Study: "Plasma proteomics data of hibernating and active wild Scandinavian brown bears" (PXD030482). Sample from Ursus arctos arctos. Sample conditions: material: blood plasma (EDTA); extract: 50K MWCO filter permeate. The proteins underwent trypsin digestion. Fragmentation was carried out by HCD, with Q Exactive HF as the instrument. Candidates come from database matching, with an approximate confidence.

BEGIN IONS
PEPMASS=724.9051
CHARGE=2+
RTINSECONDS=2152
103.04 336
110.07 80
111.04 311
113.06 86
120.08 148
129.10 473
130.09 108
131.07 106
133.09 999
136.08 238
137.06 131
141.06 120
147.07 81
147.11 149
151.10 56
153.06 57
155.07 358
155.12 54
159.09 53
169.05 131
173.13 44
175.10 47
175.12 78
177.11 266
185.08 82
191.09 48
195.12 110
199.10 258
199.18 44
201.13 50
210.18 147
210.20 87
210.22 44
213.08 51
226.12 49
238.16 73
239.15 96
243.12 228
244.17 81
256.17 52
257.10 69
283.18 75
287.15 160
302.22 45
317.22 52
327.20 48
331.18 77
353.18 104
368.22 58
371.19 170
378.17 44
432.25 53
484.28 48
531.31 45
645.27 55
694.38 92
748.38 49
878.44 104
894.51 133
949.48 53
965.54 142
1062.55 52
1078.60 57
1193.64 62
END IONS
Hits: {"[Formyl]-VKDLATVYVDAVK": "80%", "VK[Formyl]DLATVYVDAVK": "10%"}
Observed mass: 1447.796 Da
Fragment matches for the first candidate: {"129.10": "y1-H2O", "130.09": "y1-NH3", "136.08": "Y immonium", "147.11": "y1", "238.16": "b2-H2O", "256.17": "b2", "317.22": "y3", "353.18": "b3-H2O", "371.19": "b3", "378.17": "int(YVD)", "432.25": "y4", "484.28": "b4", "531.31": "y5", "694.38": "y6", "965.54": "y9", "1193.64": "y11"}